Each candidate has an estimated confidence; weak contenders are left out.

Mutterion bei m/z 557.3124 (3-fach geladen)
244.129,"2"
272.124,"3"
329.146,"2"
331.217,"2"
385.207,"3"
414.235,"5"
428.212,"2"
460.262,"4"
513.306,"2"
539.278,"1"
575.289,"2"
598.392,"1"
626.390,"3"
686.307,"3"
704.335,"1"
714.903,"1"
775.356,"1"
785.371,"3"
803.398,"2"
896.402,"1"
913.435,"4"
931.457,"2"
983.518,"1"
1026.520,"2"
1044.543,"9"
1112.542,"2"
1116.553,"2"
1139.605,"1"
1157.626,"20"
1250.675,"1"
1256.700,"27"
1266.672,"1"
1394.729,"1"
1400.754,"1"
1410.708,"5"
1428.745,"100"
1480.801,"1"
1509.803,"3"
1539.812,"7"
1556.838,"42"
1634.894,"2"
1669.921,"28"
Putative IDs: {"(cam)-LKDVLLQVEDERR": "uncertain", "LKD(cam)VLLQVEDERR": "outside chance", "LK(cam)DVLLQVEDERR": "outside chance"}
Localization is not certain.
Source protein: Myosin-9 (Myh9, Q8VDD5) | Species: Mus musculus | Neutral mass: 1668.915 Da
Identified fragments (top candidate): {"y2": 331.22, "y3": 460.26, "y4": 575.29, "y5": 704.34, "y6": 803.40, "y7": 931.46, "y8": 1044.54, "y9": 1157.63, "y10": 1256.70, "b3": 414.24, "b4": 513.31, "b5": 626.39, "y7-H2O": 913.44, "y8-H2O": 1026.52, "y9-H2O": 1139.61, "a5": 598.39, "precursor": 1669.92}

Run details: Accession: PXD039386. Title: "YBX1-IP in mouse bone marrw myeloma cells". Organism: Mus musculus. Cleavage enzyme: trypsin. Precursors were fragmented using CID; instrument: Q Exactive HF.